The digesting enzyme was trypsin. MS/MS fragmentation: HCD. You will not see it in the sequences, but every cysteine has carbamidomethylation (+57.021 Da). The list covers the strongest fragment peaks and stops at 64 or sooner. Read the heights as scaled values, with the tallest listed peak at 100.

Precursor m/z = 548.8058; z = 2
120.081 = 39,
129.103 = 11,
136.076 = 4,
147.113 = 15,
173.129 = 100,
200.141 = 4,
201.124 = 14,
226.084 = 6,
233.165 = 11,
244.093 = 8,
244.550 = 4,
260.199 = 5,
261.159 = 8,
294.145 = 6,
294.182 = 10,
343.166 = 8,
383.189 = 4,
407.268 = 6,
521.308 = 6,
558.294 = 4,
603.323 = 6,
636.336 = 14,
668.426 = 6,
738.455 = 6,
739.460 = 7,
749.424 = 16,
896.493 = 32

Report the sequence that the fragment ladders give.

The 2+ precursor ion, m/z 548.8058, has neutral mass 1095.597 Da.

y series from the C-terminal end, starting value H2O + H+ (19.018):
y1 147.113: +128.095 = K
y2 294.182: +147.069 = F
y3 407.268: +113.086 = L/I
y4 521.308: +114.040 = N
y5 636.336: +115.028 = D
y6 749.424: +113.088 = L/I
y7 896.493: +147.069 = F
Interval from the last y ion to the full peptide (MH+): 200.11 = possibly L/I + S, or T + V (order not shown)

The steps fix (200.11 Da)FLDNLFK, where a mass stands for residues that they leave open. Each L may be isoleucine.

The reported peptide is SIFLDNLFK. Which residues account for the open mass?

SI weighs 200.116, for the gap of 200.11.
The whole peptide comes to 1095.596 Da, against 1095.597 measured.

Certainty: very high, 99%
Fragment assignments: 120.081 [imm(F)] | 129.103 [y1-H2O] | 147.113 [y1] | 173.129 [a2] | 201.124 [b2] | 261.159 [y4²⁺] | 294.182 [y2] | 407.268 [y3] | 521.308 [y4] | 558.294 [b5-H2O] | 636.336 [y5] | 749.424 [y6] | 896.493 [y7]